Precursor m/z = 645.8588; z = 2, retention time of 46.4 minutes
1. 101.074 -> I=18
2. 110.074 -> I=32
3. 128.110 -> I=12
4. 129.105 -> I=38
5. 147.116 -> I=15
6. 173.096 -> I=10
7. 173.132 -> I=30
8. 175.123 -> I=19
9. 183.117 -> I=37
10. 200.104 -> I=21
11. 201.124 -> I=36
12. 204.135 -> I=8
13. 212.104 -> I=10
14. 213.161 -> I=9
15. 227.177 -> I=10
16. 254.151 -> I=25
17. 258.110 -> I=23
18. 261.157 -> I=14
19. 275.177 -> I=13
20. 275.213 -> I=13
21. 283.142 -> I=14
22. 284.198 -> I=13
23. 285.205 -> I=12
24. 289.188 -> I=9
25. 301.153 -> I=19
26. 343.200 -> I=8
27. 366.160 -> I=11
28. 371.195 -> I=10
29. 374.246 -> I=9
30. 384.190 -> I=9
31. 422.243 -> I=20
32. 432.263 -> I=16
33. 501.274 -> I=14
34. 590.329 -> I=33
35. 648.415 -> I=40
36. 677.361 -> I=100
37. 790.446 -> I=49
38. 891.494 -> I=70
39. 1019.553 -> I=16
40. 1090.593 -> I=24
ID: VTAQTISGTGSLR
Probability correct: 99%
Formula: C53H95N17O20
Calculated monoisotopic mass: 1289.6939 Da
Mass error: +7.1 ppm
Matched intensity: 60%
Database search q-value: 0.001
Source protein: Aspartate transaminase (AAT1, A0A1D8PHC9)
Protein positions: 130-142
Observed mass: 1289.703 Da
Cleavage: one end was not made by the enzyme
Residues the ladder does not order: V1-T2, G8-T9, G10-L12
Fragment annotation: {"175.123": "y1 +R", "432.263": "y4 +GSL", "590.329": "y6 +GT", "677.361": "y7 +S", "790.446": "y8 +I", "891.494": "y9 +T", "1019.553": "y10 +Q", "1090.593": "y11 +A", "201.124": "b2 +VT", "501.274": "b5 +AQT", "183.117": "b2-H2O", "254.151": "b3-H2O", "173.132": "a2", "200.104": "int. AQ", "283.142": "int. TAQ-H2O", "301.153": "int. TAQ", "343.200": "int. QTI"}

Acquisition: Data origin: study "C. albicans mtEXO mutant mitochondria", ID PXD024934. The sample material stems from Candida albicans. The sample: material: isolated mitochondria; extract: FASP trypsin digest. The proteins underwent trypsin digestion. Acquisition: HCD on LTQ Orbitrap Elite.